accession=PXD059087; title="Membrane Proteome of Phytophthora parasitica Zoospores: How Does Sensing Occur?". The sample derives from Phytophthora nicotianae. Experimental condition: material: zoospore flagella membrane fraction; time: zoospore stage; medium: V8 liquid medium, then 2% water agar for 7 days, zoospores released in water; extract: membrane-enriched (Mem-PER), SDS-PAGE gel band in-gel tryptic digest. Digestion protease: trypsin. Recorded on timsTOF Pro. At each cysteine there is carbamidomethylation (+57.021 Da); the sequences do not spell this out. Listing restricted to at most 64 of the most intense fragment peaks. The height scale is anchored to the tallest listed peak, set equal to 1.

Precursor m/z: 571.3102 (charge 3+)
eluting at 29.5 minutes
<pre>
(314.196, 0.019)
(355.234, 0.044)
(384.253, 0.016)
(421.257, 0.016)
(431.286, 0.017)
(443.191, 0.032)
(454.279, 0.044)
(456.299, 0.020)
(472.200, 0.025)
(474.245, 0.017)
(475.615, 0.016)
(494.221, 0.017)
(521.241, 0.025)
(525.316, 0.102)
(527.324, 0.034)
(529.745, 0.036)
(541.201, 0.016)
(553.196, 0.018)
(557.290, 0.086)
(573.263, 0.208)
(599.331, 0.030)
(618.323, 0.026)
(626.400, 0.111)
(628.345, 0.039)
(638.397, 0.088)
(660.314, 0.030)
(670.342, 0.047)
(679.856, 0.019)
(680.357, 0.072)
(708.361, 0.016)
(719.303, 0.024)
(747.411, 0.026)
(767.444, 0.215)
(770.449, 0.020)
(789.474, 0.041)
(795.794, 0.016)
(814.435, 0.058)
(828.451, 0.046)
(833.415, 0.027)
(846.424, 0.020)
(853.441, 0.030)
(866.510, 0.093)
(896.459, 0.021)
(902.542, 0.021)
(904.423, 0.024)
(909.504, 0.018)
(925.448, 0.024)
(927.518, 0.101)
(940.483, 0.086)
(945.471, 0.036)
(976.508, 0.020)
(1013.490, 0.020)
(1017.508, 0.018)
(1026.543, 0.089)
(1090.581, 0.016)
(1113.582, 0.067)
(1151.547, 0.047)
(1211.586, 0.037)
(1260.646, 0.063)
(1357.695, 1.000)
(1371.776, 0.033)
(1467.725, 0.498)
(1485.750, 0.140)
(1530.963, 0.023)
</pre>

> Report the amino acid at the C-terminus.
Lysine [K].

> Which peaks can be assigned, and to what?
454.28 -> y4, 525.32 -> y5 +A, 638.40 -> y6 +I, 767.44 -> y7 +E, 866.51 -> y8 +V, 1026.54 -> y9 +C, 1113.58 -> y10 +S, 557.29 -> y10 2+, 1260.65 -> y11 +F, 1357.70 -> y12 +P, 1485.75 -> y13 +Q, 355.23 -> b3 +IIQ, 846.42 -> b7, 670.34 -> y12-H2O 2+, 421.26 -> int IAHV

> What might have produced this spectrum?
1. IIQPFSCVEIAHVAK | 99%